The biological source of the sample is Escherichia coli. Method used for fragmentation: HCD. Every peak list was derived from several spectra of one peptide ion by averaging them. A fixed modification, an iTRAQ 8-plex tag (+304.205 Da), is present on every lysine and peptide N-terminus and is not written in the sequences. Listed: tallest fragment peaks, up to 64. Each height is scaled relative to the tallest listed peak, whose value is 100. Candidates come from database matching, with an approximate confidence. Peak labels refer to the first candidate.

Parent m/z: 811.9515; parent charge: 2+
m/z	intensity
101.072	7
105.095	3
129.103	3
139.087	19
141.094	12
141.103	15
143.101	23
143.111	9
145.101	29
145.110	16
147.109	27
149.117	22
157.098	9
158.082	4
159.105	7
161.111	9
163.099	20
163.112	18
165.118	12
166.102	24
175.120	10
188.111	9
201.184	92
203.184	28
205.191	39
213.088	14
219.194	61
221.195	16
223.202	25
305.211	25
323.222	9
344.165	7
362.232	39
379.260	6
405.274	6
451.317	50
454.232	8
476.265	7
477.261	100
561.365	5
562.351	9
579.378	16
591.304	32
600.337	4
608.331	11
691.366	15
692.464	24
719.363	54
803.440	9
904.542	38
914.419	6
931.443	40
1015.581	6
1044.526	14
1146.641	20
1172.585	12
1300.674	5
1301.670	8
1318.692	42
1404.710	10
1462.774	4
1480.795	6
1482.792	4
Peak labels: 451.32 y1 +K | 579.38 y2 +Q | 692.46 y3 +I | 904.54 y5 +PD | 1146.64 y7 +NQ | 362.23 b1 +G | 477.26 b2 +N(+0.98) | 591.30 b3 +N | 719.36 b4 +Q | 931.44 b6 +PD | 1044.53 b7 +I | 1172.59 b8 +Q | 561.37 y2-H2O | 562.35 y2-NH3 | 1015.58 y6-NH3 | 914.42 b6-NH3 | 691.37 a4 | 803.44 p-NH3^2 | 454.23 int QPDI | 101.07 Q immonium | 305.21 cleaved tag
Best match: GN(+0.98)NQPDIQK, probability 98%
Modifications: deamidation on N2; Chemical formula: C55[13C]14H115N19[15N]2O23; Taxon: Escherichia coli; Stretches of unproven order: P5-D6